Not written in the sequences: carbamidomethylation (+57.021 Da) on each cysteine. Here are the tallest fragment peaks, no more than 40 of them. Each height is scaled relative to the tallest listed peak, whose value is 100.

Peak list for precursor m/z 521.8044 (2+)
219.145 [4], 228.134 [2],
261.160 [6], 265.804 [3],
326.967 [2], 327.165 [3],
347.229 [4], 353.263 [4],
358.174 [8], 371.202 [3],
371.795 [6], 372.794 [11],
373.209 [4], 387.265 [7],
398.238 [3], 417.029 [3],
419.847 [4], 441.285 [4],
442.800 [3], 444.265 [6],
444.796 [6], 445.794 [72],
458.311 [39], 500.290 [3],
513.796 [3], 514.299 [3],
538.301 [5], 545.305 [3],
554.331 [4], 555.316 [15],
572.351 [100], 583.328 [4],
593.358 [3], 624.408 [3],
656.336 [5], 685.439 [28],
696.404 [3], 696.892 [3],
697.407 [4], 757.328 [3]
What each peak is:
- y3, 387.265
- y4, 458.311
- y5, 572.351
- y6, 685.439
- b3, 358.174
- b6, 656.336
- y4-NH3, 441.285
- y5-NH3, 555.316
- int. IN, 228.134
- int. FI, 261.160
- int. NALV, 398.238
Candidate: [Gln->pyro-Glu]-QVFINALVR
Conf.: 0.98
Other candidates: none
Modifications: cyclisation to pyroglutamate on the N-terminus
Molecular formula: C49H79N13O12
Mass error: -2.7 ppm
Matched intensity: 54%
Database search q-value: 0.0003
Protein's organism: Caulobacter vibrioides
Observed mass: 1041.594 Da

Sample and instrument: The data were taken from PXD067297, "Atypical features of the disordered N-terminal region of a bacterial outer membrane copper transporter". Organism of origin: Caulobacter vibrioides NA1000. Periplasmic/OM extraction with Zwittergent, FASP digestion with trypsin or trypsin/Glu-C, nanoElute C18 column, timsTOF Pro PASEF, Mascot search. Sample details: strain: NA1000; medium: PYE. Protein digestion was performed with trypsin. Source instrument: timsTOF Pro.